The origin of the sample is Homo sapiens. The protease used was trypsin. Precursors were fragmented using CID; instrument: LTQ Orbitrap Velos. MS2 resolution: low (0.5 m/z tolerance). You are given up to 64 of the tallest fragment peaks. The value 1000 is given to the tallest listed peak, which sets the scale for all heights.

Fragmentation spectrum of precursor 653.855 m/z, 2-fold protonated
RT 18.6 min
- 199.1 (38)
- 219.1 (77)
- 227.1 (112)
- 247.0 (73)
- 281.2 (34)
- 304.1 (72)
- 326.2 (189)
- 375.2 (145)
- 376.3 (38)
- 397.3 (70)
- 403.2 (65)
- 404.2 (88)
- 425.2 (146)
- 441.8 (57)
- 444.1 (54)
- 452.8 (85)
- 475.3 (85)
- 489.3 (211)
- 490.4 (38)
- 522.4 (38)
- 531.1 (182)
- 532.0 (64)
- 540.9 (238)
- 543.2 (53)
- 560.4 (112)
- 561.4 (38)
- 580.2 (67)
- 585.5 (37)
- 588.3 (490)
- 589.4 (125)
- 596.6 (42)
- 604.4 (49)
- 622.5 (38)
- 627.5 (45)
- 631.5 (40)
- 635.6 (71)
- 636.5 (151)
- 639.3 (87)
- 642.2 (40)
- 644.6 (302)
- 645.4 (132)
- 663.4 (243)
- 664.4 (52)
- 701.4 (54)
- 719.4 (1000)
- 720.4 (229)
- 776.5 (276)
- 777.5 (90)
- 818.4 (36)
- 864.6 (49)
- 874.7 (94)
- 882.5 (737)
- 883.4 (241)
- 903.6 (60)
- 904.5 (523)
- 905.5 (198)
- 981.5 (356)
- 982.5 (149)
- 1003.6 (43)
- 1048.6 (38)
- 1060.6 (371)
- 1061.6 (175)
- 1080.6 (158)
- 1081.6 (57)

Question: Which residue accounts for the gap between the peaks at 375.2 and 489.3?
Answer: The two peaks differ by 114.1; this matches asparagine (N), residue mass 114.0.

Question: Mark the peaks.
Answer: 375.2 is y3 +SLR | 489.3 is y4 +N | 663.4 is y5 +C(pam) | 776.5 is y6 +L | 904.5 is y7 +Q | 452.8 is y7 2+ | 1003.6 is y8 +V | 1060.6 is y9 +G | 531.1 is y9 2+ | 304.1 is b3 +FVG | 403.2 is b4 +V | 818.4 is b7 +QLC(pam) | 627.5 is b6-NH3 | 644.6 is parent-H2O 2+ | 376.3 is y3 isotope | 490.4 is y4 isotope | 664.4 is y5 isotope | 777.5 is y6 isotope | 905.5 is y7 isotope | 1061.6 is y9 isotope

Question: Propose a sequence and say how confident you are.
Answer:
* FVGVQLC(pam)NSLR (90%)

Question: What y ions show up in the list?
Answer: y3, y4, y5, y6, y7, y8 and y9.

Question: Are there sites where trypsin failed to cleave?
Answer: Zero missed sites.